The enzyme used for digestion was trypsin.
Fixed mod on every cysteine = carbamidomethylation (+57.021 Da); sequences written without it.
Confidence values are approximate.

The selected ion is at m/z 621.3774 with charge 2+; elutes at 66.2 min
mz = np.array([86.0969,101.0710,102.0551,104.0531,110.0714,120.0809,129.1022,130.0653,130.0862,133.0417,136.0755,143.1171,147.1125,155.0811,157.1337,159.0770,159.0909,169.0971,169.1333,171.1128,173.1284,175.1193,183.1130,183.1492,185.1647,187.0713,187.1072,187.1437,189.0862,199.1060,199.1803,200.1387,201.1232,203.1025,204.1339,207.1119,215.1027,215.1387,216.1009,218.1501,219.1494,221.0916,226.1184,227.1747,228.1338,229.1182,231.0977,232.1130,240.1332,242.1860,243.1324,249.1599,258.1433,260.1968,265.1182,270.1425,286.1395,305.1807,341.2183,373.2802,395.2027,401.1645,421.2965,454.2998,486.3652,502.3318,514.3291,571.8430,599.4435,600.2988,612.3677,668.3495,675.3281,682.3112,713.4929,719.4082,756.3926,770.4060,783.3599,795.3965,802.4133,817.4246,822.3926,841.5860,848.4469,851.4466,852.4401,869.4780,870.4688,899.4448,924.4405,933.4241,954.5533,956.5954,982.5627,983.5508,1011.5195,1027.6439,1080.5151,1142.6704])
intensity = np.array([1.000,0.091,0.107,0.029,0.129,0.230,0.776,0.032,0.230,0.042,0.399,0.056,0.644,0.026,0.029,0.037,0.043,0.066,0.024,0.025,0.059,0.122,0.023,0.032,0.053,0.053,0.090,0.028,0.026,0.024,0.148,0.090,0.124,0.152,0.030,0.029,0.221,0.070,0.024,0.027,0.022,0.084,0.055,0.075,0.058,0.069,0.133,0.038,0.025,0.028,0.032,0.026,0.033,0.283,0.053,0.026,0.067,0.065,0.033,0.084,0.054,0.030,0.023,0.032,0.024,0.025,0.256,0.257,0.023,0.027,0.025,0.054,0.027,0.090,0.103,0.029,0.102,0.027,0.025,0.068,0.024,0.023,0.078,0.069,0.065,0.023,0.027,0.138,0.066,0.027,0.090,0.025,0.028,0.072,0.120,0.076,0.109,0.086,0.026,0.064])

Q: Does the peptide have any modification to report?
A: Nope.

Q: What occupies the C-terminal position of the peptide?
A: Lysine [K].

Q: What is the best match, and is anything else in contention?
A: VDADKNLLLIK, 0.99

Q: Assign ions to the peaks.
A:
imm(L/I)	86.0969
y1-H2O	129.1022
y1-NH3	130.0862
y1	147.1125
int. DA-CO	159.0770
int. DA	187.0713
a2	187.1072
int. LL-CO	199.1803
int. NL-CO	200.1387
b2	215.1027
int. LL	227.1747
int. NL	228.1338
y2-H2O	242.1860
a3	258.1433
y2	260.1968
b3	286.1395
int. NLL	341.2183
y3	373.2802
b4	401.1645
y7++	421.2965
int. NLLL	454.2998
y4	486.3652
y9++	514.3291
y10++	571.8430
y5	599.4435
p-H2O++	612.3677
y6	713.4929
b7	756.3926
y7	841.5860
b8-NH3	852.4401
b8	869.4780
b9	982.5627
y9	1027.6439
y10	1142.6704

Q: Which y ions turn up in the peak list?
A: y1, y2, y3, y4, y5, y6, y7, y9 and y10.

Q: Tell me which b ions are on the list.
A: b2, b3, b4, b7, b8 and b9.

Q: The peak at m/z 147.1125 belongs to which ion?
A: The signal at m/z 147.1125 is annotated y1: the last residue (K), charge 1+.